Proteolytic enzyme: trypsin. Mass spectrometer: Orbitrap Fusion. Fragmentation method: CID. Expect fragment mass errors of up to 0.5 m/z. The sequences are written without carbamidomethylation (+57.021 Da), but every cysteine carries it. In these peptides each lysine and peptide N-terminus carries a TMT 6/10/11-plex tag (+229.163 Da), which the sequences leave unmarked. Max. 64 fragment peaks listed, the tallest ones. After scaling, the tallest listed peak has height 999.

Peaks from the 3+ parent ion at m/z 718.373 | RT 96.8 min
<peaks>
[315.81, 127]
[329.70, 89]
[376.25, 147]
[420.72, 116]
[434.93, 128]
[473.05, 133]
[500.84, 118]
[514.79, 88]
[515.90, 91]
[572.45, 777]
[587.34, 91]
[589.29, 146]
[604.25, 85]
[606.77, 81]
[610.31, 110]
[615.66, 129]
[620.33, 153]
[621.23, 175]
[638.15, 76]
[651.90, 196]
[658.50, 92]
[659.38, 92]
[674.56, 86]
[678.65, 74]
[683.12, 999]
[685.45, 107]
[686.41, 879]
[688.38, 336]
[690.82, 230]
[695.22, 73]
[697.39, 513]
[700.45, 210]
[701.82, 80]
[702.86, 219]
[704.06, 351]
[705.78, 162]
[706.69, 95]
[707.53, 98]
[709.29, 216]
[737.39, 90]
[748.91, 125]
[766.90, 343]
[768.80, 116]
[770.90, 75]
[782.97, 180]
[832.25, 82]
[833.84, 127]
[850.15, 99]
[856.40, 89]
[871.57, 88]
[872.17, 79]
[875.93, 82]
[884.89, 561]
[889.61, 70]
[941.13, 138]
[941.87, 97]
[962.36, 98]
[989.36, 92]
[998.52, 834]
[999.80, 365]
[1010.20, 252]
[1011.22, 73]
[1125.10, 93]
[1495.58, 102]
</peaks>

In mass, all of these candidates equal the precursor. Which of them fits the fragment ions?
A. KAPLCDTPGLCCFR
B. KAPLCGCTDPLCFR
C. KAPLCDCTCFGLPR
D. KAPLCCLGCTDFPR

The answer is C, KAPLCDCTCFGLPR. In terms of matched b and y ions, the counts are 9 for A, 7 for B, 18 for C and 8 for D.

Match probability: 99%
Explained peaks:
329.70	b2^2
434.93	b4^2
514.79	b5^2
572.45	b6^2
587.34	b1
589.29	y5
658.50	b2
690.82	y11-18^2
702.86	b8^2
782.97	b9^2
856.40	b10^2
875.93	b11-18^2
884.89	b11^2
941.87	b12^2
1495.58	y12